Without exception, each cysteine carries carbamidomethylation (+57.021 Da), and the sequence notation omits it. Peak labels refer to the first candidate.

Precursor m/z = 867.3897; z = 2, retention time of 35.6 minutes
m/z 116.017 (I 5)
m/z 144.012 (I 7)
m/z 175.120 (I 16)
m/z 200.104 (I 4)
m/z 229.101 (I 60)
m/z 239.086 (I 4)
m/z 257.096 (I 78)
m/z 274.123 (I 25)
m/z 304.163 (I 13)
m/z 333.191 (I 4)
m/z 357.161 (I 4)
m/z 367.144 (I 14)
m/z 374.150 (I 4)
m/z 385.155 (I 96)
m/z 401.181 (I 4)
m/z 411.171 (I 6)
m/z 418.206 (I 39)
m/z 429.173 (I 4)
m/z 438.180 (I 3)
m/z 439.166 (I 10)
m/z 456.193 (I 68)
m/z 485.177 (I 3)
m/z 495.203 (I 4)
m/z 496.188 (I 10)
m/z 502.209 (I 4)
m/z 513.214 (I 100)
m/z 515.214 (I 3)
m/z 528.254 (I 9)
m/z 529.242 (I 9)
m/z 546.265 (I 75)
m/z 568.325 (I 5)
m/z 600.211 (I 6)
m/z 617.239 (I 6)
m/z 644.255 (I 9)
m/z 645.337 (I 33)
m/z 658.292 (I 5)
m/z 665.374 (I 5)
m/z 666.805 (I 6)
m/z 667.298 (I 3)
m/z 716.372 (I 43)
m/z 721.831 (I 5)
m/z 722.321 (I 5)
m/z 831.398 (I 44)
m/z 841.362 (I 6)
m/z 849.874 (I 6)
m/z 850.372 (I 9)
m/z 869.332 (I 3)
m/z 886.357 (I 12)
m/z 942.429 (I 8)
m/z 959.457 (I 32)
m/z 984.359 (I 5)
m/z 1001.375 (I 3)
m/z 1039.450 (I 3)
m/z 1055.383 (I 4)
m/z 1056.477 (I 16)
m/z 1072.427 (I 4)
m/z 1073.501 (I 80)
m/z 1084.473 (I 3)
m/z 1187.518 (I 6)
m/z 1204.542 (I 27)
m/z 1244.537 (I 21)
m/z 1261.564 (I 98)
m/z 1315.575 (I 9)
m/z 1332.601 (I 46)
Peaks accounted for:
175.120	y1+ +R
304.163	y2+ +E
418.206	y3+ +N
546.265	y4+ +Q
645.337	y5+ +V
716.372	y6+ +A
831.398	y7+ +D
959.457	y8+ +Q
1073.501	y9+ +N
1204.542	y10+ +M
1261.564	y11+ +G
1332.601	y12+ +A
666.805	y12++
274.123	b2+ +CL
401.181	y3-NH3+
528.254	y4-H2O+
529.242	y4-NH3+
942.429	y8-NH3+
1056.477	y9-NH3+
1187.518	y10-NH3+
1244.537	y11-NH3+
1315.575	y12-NH3+
658.292	y12-NH3++
721.831	y13-H2O++
722.321	y13-NH3++
385.155	b3-NH3+
456.193	b4-NH3+
513.214	b5-NH3+
644.255	b6-NH3+
886.357	b8-NH3+
1072.427	b10-NH3+
200.104	internal-QA
374.150	internal-MNQ
429.173	internal-NQDA
Interpretation: CLQAGMNQDAVQNER
Confidence: very high, 99%
Runners-up: none close
Modifications: only the fixed ones
Theoretical neutral mass: 1732.7621 Da
Precursor mass error: +1.6 ppm
Bonds covered: 13 of 14
From protein: Photoreceptor-specific nuclear receptor (NR2E3, Q9Y5X4)
Location: 108-122
Neutral mass: 1732.765 Da

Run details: Material from Homo sapiens was analysed. Protease for the digest: trypsin. Which fragmentation method? HCD.